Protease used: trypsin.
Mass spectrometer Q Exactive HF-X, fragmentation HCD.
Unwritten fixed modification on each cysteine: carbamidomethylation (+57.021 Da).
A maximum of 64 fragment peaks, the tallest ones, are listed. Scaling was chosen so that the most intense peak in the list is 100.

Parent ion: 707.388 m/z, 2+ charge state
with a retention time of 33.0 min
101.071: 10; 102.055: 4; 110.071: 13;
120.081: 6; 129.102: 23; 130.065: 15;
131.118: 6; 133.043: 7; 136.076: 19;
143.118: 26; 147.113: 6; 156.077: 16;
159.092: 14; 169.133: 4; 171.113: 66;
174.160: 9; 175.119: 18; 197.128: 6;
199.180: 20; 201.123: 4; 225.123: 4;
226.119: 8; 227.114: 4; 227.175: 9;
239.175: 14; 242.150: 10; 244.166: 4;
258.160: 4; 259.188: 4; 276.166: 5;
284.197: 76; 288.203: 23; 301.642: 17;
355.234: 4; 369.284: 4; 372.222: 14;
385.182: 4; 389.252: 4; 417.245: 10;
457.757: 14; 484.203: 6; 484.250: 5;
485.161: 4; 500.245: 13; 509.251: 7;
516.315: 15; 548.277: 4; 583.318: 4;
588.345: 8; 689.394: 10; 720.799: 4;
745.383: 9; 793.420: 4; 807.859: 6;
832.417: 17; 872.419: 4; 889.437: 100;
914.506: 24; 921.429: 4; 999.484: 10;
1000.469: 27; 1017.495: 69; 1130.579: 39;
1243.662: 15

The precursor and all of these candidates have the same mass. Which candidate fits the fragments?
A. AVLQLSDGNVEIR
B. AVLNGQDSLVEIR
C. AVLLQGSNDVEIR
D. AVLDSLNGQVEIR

Select C (AVLLQGSNDVEIR). Compare the matched b and y ions: 9 for A, 9 for B, 13 for C and 8 for D.

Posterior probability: 0.99
Interpreted peaks:
Q immonium: 101.071
E immonium: 102.055
a2: 143.118
b2: 171.113
y1: 175.119
internal-LL-28: 199.180
internal-LL: 227.175
internal-LQ: 242.150
b3: 284.197
y2: 288.203
internal-LLQ: 355.234
y3: 417.245
y9-18(2+): 500.245
y9(2+): 509.251
y4: 516.315
y6: 745.383
y7: 832.417
y8-17: 872.419
y8: 889.437
y9-18: 999.484
y9-17: 1000.469
y9: 1017.495
y10: 1130.579
y11: 1243.662